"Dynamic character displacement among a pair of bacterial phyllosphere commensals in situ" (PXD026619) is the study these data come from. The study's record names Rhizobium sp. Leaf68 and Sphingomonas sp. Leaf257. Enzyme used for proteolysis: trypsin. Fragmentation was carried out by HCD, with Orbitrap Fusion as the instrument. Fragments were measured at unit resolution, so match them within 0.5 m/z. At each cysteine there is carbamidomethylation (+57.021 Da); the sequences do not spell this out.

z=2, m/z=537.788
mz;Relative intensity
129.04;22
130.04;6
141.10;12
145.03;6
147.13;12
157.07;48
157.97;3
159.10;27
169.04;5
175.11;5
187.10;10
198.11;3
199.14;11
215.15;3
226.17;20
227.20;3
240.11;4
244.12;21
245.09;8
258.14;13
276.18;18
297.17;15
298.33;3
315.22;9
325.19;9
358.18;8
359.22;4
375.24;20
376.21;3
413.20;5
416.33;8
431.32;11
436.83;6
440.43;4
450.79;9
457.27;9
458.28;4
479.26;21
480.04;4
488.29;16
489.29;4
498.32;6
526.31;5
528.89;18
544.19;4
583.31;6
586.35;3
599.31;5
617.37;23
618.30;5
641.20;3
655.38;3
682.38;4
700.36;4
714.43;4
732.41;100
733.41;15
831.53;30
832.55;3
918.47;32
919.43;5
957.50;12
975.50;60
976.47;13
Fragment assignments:
147.13 → y_1 +K
276.18 → y_2 +E
375.24 → y_3 +V
488.29 → y_4 +L
617.37 → y_5 +E
732.41 → y_6 +D
831.53 → y_7 +V
416.33 → y_7++
918.47 → y_8 +S
975.50 → y_9 +G
157.07 → b_2 +VG
244.12 → b_3 +S
458.28 → b_5 +VD
700.36 → b_7 +EL
258.14 → y_2-H2O
358.18 → y_3-NH3
599.31 → y_5-H2O
714.43 → y_6-H2O
450.79 → y_8-H2O++
957.50 → y_9-H2O
479.26 → y_9-H2O++
226.17 → b_3-H2O
325.19 → b_4-H2O
682.38 → b_7-H2O
315.22 → a_4
129.04 → a_2 or y_1-H2O
528.89 → p-H2O++
376.21 → y_3 isotope
489.29 → y_4 isotope
618.30 → y_5 isotope
733.41 → y_6 isotope
832.55 → y_7 isotope
919.43 → y_8 isotope
976.47 → y_9 isotope
Peptide call: VGSVDELVEK
Certainty: 99%
Modified residues: none; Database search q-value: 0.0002; Precursor neutral mass: 1073.561 Da